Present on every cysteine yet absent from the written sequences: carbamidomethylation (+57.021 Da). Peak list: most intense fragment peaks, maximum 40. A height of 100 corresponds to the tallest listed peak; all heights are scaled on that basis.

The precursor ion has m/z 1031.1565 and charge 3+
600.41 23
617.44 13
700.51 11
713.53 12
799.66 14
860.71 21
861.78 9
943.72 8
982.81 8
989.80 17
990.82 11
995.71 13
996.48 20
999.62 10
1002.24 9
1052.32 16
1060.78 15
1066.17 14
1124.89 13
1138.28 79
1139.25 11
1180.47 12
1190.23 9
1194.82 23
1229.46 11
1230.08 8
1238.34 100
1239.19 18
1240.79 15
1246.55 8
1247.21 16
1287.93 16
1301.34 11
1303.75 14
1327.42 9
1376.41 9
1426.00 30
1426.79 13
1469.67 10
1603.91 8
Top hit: FEQLVSIGSSYNYGNEDQAEFLCVVSK[+8.0142]
Conf.: 0.90
Competing matches: none
Elemental formula: C130[13C]6H203N31[15N]2O47S; Intensity explained: 62%; Bond coverage: 14 of 26; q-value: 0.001; Neutral mass: 3090.448 Da; Residues whose order the peaks leave open: F1-L4, G8-S9, S10-Y13, G14-E16, D17-Q18, C23-V24, S26-K27
Assigned peaks: 600.41: y5 | 713.53: y6 | 860.71: y7 | 1060.78: y9 | 1303.75: y11 | 1603.91: y14 | 1066.17: y18²⁺ | 1138.28: y20²⁺ | 1194.82: y21²⁺ | 1238.34: y22²⁺ | 1287.93: y23²⁺ | 617.44: b5 | 1052.32: b19²⁺ | 1190.23: b21²⁺ | 1246.55: b22²⁺ | 1376.41: b24²⁺ | 1426.00: b25²⁺ | 943.72: b17-H2O²⁺ or b9-H2O | 861.78: y7 iso1

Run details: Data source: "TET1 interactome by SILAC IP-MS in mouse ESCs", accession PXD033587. The material is from Mus musculus. Recorded for this sample: material: embryonic stem cells; silac mix: empty vector IP (light) vs Tet1 FLAG IP (heavy). Protease: trypsin. Spectra from LTQ Orbitrap Velos, fragmentation method CID. Fragment masses are of low resolution, good to about 0.5 m/z.